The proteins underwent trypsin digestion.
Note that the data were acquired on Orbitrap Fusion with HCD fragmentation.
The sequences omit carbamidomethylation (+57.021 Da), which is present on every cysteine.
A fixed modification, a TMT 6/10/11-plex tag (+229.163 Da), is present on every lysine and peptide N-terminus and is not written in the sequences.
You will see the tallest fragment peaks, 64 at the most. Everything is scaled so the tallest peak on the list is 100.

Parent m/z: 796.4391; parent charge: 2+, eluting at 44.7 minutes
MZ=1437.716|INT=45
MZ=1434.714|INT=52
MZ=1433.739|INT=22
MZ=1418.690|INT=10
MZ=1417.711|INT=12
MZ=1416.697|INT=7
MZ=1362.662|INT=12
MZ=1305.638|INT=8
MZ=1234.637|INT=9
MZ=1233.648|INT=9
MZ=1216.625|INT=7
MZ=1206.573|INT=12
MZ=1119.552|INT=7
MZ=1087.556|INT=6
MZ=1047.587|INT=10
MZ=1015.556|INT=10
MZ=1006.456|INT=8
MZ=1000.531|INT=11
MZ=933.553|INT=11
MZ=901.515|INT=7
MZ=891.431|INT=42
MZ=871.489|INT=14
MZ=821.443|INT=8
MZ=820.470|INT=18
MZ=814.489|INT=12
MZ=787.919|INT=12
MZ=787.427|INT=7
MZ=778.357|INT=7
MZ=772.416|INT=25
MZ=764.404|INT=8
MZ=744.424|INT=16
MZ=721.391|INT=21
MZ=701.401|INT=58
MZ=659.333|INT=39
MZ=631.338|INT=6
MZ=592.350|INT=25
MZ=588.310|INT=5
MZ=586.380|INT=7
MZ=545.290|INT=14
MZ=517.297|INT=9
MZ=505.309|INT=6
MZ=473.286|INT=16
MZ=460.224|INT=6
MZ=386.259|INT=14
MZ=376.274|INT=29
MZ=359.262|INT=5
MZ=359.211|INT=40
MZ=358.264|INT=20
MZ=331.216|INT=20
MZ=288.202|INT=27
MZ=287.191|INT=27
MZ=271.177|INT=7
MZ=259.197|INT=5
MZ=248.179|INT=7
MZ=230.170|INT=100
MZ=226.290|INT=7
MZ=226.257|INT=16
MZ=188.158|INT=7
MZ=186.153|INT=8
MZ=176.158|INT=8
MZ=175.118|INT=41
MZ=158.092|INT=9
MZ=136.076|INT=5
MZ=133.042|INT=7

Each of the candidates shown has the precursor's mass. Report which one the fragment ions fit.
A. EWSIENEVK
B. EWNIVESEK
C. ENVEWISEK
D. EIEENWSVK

B
Matched fragment ions of the b and y series: 6 for A, 15 for B, 8 for C and 4 for D.

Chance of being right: 99%
Assignments: 230.170 is cleaved tag; 331.216 is a1; 358.264 is y1-H2O; 359.211 is b1; 376.274 is y1; 505.309 is y2; 517.297 is a2; 545.290 is b2; 592.350 is y3; 631.338 is a3; 659.333 is b3; 721.391 is y4; 744.424 is a4; 772.416 is b4; 787.427 is precursor-H2O++; 787.919 is precursor-NH3++; 820.470 is y5; 871.489 is b5; 933.553 is y6; 1000.531 is b6; 1047.587 is y7; 1087.556 is b7; 1233.648 is y8